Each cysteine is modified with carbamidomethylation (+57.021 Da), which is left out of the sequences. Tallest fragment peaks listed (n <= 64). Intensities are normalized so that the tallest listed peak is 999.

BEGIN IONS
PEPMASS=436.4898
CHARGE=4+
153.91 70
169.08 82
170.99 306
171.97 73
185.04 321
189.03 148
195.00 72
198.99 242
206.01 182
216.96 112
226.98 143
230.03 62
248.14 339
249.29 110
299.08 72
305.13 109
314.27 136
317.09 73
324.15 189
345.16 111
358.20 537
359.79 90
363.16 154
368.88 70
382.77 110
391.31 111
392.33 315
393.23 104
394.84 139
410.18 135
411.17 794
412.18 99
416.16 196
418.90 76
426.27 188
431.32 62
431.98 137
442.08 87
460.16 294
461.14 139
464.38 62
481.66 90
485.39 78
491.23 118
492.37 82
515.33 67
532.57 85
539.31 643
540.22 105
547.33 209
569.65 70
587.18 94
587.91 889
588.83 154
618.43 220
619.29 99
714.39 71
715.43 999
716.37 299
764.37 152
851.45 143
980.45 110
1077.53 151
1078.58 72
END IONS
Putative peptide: ESSEK[Label:13C(6)15N(2)]PPEK[Label:13C(6)15N(2)]PAK[Label:13C(6)15N(2)]PER[Label:13C(6)15N(4)], probability 99%
PTMs: a heavy SILAC label on K5, a heavy SILAC label on K9, a heavy SILAC label on K12 and a heavy SILAC label on R15
Elemental formula: C49[13C]24H121N11[15N]10O26
Calculated monoisotopic mass: 1741.9300 Da
Precursor error: +0.0 ppm
Protein's organism: Homo sapiens
Residues the ladder does not order: E1-S2, S3-K5, P13-E14
What each peak is: 185.04 is y1; 411.17 is y3; 547.33 is y4; 618.43 is y5; 358.20 is y6 2+; 851.45 is y7; 426.27 is y7 2+; 980.45 is y8; 491.23 is y8 2+; 1077.53 is y9; 539.31 is y9 2+; 587.91 is y10 2+; 392.33 is y10 3+; 764.37 is y13 2+; 216.96 is b2; 198.99 is b2-H2O; 189.03 is a2; 715.43 is y6 or b13 2+; 412.18 is y3 isotope; 619.29 is y5 isotope; 1078.58 is y9 isotope

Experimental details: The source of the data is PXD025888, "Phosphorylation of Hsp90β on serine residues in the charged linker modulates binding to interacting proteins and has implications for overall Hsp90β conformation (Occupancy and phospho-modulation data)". The sample analysed here came from Homo sapiens. Spectra were acquired on Orbitrap Fusion. Fragment m/z values are accurate only to about 0.5.